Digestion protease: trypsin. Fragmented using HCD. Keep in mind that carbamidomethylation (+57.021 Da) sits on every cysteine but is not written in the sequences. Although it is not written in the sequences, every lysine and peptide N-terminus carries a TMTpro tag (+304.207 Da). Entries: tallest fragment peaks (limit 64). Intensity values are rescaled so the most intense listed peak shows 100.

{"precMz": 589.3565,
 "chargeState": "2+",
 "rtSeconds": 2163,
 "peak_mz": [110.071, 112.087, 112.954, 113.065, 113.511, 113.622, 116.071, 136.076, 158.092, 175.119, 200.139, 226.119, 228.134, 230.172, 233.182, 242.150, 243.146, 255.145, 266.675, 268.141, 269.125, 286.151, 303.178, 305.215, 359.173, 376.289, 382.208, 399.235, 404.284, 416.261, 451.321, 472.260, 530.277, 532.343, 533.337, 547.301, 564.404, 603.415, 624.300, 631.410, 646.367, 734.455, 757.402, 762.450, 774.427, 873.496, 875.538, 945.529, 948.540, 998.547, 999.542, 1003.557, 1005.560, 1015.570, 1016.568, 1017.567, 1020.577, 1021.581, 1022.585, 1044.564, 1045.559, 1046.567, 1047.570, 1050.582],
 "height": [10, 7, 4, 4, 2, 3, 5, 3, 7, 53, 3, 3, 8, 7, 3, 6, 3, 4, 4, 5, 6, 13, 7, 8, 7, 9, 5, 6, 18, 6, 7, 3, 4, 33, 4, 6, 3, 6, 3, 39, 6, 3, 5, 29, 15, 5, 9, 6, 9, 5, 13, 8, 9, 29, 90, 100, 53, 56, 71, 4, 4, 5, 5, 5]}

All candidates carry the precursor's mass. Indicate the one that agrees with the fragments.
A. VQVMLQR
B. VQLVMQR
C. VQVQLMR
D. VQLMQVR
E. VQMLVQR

A. Number of matched b and y ions: 11 for A, 7 for B, 7 for C, 5 for D and 7 for E.

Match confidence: 0.99
What each peak is:
ion	m/z
y(1)	175.119
b(3)	631.410
b(2)	532.343
b(4)	762.450
b(1)	404.284
y(6)	774.427
y(2)-17	286.151
b(5)	875.538
a(1)	376.289
tag ion	305.215
y(1)-17	158.092
y(2)	303.178
QVM internal	359.173
imm. R-17	112.087
a(3)	603.415
y(4)	547.301
y(3)-17	399.235
y(5)	646.367
y(3)	416.261
y(6)-17	757.402
y(4)-17	530.277
a(4)	734.455
QVML internal	472.260